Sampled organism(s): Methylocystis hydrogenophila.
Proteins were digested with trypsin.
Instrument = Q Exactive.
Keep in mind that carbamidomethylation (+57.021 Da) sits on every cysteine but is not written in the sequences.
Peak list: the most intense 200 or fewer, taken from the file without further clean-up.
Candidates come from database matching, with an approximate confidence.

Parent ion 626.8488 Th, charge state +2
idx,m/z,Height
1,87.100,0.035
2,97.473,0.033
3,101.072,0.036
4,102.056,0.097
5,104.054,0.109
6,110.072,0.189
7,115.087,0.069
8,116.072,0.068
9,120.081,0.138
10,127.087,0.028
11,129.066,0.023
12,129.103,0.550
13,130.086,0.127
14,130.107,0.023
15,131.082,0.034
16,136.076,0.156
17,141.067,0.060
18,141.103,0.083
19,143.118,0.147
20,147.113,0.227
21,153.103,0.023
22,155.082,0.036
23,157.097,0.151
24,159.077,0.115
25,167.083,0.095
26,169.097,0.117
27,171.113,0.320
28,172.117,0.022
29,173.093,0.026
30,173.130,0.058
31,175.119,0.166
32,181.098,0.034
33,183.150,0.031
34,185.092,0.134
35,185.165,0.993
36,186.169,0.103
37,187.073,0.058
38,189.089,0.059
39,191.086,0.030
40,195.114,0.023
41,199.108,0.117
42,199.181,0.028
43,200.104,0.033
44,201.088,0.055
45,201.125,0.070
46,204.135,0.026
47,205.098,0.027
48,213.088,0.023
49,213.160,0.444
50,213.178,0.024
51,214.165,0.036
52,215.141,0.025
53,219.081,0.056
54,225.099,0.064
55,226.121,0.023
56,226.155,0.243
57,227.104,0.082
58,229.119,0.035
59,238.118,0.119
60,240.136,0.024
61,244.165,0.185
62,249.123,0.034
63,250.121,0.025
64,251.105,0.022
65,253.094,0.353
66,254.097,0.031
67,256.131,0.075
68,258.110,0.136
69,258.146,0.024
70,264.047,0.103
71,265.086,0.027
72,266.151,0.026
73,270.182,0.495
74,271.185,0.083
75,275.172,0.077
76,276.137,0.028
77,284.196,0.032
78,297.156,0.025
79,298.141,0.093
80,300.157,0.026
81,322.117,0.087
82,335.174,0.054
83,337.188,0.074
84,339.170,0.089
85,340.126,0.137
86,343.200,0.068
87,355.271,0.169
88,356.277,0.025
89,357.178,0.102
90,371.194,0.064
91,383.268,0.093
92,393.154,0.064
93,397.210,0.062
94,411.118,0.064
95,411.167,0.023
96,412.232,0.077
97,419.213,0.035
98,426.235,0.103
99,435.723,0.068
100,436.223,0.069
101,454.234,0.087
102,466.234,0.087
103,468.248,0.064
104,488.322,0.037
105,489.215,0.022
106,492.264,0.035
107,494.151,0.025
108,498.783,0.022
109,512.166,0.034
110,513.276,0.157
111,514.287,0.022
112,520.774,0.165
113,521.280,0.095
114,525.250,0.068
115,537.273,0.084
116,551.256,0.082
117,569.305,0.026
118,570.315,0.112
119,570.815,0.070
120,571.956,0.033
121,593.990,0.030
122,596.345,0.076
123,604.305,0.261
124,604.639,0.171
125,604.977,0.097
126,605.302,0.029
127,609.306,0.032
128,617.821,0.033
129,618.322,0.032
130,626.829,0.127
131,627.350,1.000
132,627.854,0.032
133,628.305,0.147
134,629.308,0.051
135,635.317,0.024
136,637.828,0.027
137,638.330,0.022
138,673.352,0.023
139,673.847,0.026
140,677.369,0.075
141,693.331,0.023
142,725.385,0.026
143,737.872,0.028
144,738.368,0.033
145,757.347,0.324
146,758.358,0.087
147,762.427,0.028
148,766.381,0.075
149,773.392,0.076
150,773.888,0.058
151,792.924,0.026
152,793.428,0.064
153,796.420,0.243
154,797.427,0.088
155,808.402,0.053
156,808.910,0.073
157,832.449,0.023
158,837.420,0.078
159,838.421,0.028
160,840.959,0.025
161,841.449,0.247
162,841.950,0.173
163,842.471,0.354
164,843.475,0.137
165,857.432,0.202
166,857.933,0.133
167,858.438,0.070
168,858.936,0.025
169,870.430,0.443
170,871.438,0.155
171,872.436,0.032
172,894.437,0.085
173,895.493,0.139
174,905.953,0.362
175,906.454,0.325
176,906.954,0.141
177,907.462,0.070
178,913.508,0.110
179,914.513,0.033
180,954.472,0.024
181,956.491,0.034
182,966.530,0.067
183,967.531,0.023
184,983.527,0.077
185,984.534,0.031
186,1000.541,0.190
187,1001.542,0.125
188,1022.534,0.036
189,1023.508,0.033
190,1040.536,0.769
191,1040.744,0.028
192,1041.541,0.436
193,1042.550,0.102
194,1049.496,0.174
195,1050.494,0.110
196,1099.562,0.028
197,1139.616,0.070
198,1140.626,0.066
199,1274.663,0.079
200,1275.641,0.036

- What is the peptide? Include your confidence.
  IVGLLEDTHQK
ID confidence: very high, 99%

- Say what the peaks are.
  101.072 -> immonium Q; 102.056 -> immonium E; 110.072 -> immonium H; 129.103 -> y1-H2O; 130.086 -> y1-NH3; 130.107 -> y1-H2O isotope; 147.113 -> y1; 185.165 -> a2; 186.169 -> a2 isotope; 213.160 -> b2; 214.165 -> b2 isotope; 258.146 -> y2-NH3; 270.182 -> b3; 271.185 -> b3 isotope; 275.172 -> y2; 284.196 -> GLL internal; 355.271 -> a4; 356.277 -> a4 isotope; 383.268 -> b4; 412.232 -> y3; 435.723 -> y7++; 436.223 -> y7++ isotope; 492.264 -> y8++; 513.276 -> y4; 520.774 -> y9++; 521.280 -> y9++ isotope; 570.315 -> y10++; 570.815 -> y10++ isotope; 757.347 -> y6; 870.430 -> y7; 871.438 -> y7 isotope; 872.436 -> y7 2nd isotope; 983.527 -> y8; 984.534 -> y8 isotope; 1022.534 -> y9-H2O; 1023.508 -> y9-NH3; 1040.536 -> y9; 1041.541 -> y9 isotope; 1042.550 -> y9 2nd isotope; 1139.616 -> y10; 1140.626 -> y10 isotope

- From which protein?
  Apolipoprotein acyltransferase (F7D13_14795, A0ABX6EM46, Methylocystis rosea), residues 465 to 475 (other genes whose proteins hold it: 1).

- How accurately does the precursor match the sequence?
  Computed m/z 626.8484, giving +0.6 ppm error.

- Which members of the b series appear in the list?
  b2, b3 and b4.

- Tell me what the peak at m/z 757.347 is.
  m/z 757.347 is y6: the last 6 residues (EDTHQK), charge 1+.